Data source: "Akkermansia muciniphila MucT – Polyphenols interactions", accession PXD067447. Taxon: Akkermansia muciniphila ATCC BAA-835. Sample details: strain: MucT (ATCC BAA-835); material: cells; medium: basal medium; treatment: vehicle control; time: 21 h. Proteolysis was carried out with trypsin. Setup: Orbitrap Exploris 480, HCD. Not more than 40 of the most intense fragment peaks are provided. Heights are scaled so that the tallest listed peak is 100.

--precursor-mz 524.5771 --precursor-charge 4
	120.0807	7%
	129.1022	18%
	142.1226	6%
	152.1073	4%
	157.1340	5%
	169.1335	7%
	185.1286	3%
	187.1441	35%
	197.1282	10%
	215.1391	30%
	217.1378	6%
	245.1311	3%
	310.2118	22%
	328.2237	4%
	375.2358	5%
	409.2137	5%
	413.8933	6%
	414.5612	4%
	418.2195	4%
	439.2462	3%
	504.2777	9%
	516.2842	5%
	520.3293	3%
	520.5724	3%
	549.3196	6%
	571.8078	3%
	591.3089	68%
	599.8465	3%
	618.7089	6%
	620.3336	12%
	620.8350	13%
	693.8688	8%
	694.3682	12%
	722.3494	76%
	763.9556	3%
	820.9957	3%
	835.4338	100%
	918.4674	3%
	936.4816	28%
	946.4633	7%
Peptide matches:
1) LKTLLSLKTPEVIIRNEK [possible, 60%]
Measured neutral mass: 2094.279 Da
Assignments:
| m/z | ion |
|---|---|
| 129.10 | y1-H2O |
| 549.32 | y9++ |
| 618.71 | y16+++ |
| 599.85 | y10++ |
| 520.33 | p-NH3++++ |
| 763.96 | y13++ |
Probably co-isolated: LTLMSESLR (2+), giving b2 215.14, b3 328.22, y3 375.24, y4 504.28, y5 591.31, y6 722.35, y7 835.43, y8 936.48